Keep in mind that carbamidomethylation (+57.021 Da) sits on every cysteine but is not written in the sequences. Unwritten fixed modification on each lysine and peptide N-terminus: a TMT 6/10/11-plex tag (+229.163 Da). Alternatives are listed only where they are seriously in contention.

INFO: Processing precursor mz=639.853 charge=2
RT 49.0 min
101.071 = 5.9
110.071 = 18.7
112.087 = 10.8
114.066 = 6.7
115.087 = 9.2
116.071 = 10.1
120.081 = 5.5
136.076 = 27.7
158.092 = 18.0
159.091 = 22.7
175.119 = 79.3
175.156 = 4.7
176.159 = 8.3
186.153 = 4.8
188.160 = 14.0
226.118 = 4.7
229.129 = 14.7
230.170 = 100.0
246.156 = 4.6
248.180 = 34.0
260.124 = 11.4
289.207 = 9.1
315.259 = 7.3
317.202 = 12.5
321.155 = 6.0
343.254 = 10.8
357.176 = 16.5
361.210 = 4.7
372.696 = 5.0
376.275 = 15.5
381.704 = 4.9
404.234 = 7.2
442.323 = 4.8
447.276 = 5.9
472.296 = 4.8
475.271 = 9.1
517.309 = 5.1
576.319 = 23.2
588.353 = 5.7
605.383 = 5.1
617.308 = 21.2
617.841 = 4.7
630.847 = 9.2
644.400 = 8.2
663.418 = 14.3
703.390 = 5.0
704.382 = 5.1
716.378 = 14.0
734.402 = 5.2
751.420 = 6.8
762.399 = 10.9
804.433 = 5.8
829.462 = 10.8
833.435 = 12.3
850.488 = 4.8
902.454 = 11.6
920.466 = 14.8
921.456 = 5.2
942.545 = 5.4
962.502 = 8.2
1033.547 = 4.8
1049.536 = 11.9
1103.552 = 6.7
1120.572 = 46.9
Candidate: SSATWASLAR (almost certain)
PTMs: only the fixed ones | Calculated mass: 1277.6931 Da | Backbone bonds with an ion: 9 of 9 | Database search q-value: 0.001 | Protein: Sodium/potassium-transporting ATPase subunit alpha (ATP1A1, A0A669D2N8) | Position in protein: 406-415 | Protein's organism: Oreochromis niloticus | Residues the ladder does not order: none
Annotation:
m/z 175.12: y1
m/z 246.16: y2
m/z 517.31: y5
m/z 703.39: y6
m/z 804.43: y7
m/z 962.50: y9
m/z 317.20: b1
m/z 404.23: b2
m/z 475.27: b3
m/z 576.32: b4
m/z 762.40: b5
m/z 833.44: b6
m/z 920.47: b7
m/z 1033.55: b8
m/z 158.09: y1-NH3
m/z 229.13: y2-NH3
m/z 902.45: b7-H2O
m/z 289.21: a1
m/z 447.28: a3
m/z 734.40: a5
m/z 630.85: parent-H2O++
m/z 260.12: int SAT
m/z 112.09: imm. R-NH3
m/z 159.09: imm. W
m/z 230.17: intact tag
Another precursor seems to contribute: GGTGDVLLYR [z=2] - b5 617.31, y5 663.42, b6 716.38, b7 829.46, b8 942.55

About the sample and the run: The analysed material came from Oreochromis niloticus niloticus. Conditions of this sample: fraction: 10. Digestion protease: trypsin. The peptide ions were fragmented by HCD; the mass spectrometer was Q Exactive.